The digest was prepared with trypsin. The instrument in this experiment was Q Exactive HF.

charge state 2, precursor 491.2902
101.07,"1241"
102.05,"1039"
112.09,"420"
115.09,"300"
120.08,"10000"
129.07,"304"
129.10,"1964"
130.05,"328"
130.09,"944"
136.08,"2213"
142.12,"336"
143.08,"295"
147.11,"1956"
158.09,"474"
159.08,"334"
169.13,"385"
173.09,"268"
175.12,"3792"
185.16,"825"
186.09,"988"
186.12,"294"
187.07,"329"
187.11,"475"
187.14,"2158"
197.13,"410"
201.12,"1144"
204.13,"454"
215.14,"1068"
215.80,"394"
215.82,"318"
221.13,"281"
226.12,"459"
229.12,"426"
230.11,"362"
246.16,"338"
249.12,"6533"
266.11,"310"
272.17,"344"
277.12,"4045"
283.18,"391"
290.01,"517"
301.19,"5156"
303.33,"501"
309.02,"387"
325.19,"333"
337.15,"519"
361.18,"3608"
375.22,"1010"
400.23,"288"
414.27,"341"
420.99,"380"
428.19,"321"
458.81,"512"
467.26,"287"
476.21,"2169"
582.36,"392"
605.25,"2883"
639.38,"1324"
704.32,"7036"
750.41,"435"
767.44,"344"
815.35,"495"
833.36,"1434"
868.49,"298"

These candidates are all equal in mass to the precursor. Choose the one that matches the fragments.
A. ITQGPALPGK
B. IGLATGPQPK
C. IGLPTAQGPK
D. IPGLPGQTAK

Answer: A (ITQGPALPGK).

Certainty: confident, 99%
Identified fragments: immonium Q 101.07, y1-H2O 129.10, y1-NH3 130.09, y1 147.11, y2-H2O 186.12, y2-NH3 187.11, a2 187.14, b2-H2O 197.13, y2 204.13, b2 215.14, int(GPA) 226.12, y3-H2O 283.18, y3 301.19, b3-H2O 325.19, y4 414.27, y6 582.36, y7 639.38, y8-NH3 750.41, y8 767.44, y9 868.49